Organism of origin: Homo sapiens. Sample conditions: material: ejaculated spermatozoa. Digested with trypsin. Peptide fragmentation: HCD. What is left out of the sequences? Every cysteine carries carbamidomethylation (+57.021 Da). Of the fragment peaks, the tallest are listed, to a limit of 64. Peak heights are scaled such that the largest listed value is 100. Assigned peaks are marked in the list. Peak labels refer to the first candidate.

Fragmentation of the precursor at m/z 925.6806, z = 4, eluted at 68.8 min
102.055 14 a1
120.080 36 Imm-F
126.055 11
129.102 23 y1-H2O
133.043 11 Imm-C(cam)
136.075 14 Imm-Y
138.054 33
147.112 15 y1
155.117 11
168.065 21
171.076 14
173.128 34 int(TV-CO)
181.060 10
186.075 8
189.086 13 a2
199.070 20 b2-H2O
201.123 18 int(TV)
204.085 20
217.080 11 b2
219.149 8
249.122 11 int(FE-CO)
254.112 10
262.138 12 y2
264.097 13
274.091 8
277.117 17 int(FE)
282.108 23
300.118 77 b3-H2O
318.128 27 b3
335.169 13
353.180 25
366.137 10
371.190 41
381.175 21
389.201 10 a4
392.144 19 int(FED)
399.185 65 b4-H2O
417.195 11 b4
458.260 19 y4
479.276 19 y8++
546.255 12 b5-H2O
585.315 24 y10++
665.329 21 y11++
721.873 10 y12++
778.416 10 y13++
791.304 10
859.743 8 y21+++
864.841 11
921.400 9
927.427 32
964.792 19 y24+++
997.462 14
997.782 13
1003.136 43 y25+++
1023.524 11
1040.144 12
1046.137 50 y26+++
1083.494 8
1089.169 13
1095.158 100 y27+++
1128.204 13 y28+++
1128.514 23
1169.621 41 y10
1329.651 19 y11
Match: ESTVFEDLSDEAERDEYELLCPDNTRKPVDK - 0.99
Formula: C156H243N41O61S
Cleavages seen: 15 of 30
Protein match: Lactotransferrin (LTF, P02788)
Position in protein: 230-260
Organism: Homo sapiens
Order not shown by the fragments: E1-S2, L8-D10, E11-E18, P22-D23, N24-K27, P28-V29